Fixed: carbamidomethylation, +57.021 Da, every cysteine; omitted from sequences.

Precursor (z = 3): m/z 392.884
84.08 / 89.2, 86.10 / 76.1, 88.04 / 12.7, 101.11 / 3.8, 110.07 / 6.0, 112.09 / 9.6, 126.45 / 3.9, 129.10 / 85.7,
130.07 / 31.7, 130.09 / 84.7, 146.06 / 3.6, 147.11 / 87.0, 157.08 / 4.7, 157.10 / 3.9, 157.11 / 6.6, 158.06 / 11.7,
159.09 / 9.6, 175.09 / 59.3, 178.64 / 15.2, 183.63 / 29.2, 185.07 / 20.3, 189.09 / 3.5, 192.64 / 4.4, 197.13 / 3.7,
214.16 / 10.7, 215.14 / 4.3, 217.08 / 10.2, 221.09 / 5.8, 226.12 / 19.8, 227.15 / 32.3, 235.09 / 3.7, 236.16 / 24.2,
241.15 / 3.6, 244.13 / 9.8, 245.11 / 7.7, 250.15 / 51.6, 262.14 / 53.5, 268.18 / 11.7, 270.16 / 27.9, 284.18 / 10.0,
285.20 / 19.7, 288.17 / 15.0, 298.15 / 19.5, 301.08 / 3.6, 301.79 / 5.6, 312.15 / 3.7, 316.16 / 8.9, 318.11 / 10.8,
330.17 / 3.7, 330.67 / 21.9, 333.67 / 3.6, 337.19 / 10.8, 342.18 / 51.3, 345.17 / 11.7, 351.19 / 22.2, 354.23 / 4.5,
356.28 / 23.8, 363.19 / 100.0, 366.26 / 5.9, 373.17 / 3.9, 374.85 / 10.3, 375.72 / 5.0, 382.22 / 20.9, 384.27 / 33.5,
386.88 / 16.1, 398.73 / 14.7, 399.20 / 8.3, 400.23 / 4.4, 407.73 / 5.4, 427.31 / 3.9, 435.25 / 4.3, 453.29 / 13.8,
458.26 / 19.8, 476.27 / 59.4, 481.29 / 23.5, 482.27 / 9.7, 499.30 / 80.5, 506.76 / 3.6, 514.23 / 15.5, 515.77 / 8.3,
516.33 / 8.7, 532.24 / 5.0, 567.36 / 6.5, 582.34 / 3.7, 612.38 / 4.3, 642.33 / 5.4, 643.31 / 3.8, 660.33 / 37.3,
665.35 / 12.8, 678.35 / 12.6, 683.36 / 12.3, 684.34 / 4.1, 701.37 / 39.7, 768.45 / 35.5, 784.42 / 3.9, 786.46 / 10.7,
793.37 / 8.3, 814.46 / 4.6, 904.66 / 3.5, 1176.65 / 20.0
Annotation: 147.11 y1 +K, 363.19 y3 +SE, 476.27 y4 +I, 298.15 y8^3, 285.20 b2 +KR, 701.37 b6, 351.19 b6^2, 814.46 b7 +I, 407.73 b7^2, 515.77 b9^2 +SE, 129.10 y1-H2O, 130.09 y1-NH3, 130.07 y2-NH3^2, 345.17 y3-H2O, 458.26 y4-H2O, 268.18 b2-NH3, 683.36 b6-H2O, 684.34 b6-NH3, 342.18 b6-H2O^2, 398.73 b7-H2O^2, 506.76 b9-H2O^2, 101.11 a1, 386.88 parent-H2O^3, 312.15 int. ISE-H2O, 330.17 int. ISE, 86.10 immonium L/I, 88.04 immonium D, 112.09 immonium R-NH3
Likeliest peptide: KRMAVDISEK (moderate)

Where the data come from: Species sampled: Sordaria macrospora. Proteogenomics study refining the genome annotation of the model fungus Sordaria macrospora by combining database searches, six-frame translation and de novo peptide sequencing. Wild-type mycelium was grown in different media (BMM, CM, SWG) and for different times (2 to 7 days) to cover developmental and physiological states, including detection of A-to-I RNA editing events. Sample details: strain: R19027 (wild type); genotype: wild type; genome: PRJNA391581; material: mycelium; time: 7 days; medium: BMM liquid medium; method: trypsin digestion, pH 8. Proteins were subjected to digestion with trypsin.